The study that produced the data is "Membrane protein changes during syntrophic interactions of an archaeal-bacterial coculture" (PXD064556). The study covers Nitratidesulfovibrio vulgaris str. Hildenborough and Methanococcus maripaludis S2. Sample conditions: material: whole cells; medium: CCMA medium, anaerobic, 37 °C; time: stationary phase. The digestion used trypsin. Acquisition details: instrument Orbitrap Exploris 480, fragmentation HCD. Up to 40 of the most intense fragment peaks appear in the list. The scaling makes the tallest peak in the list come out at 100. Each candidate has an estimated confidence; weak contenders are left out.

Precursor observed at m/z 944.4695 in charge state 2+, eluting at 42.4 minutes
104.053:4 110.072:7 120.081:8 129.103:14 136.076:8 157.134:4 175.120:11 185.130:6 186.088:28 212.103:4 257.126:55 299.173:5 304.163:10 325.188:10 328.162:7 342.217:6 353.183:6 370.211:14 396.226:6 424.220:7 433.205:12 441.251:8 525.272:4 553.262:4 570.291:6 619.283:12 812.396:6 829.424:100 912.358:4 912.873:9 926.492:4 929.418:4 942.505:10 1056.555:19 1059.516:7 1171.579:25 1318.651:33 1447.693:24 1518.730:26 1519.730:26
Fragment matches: 120.081 [Imm-F], 157.134 [int(AL-CO)], 175.120 [y1], 185.130 [int(AL)], 186.088 [b2], 257.126 [b3], 299.173 [int(NAL)], 304.163 [y2], 325.188 [int(NIP)], 342.217 [a4], 353.183 [b4-NH3], 370.211 [b4], 424.220 [b5-NH3], 433.205 [y3], 441.251 [b5], 553.262 [b6-NH3], 570.291 [b6], 619.283 [y4], 812.396 [y6-NH3], 829.424 [y6], 942.505 [y7], 1056.555 [y8], 1059.516 [b10], 1171.579 [y9], 1318.651 [y10], 1447.693 [y11], 1518.730 [y12], 1519.730 [y12 13C]
Sequences that fit:
- ANALAEFDNIPLWEER (99%)
Modified residues: none; Molecular formula: C85H126N22O27; Mass error: +4.3 ppm; Bond coverage: 13 of 15; Protein: Adenylosuccinate lyase (purB, Q6LYM0); Protein positions: 299-314; Species: Methanococcus maripaludis; Neutral mass: 1886.924 Da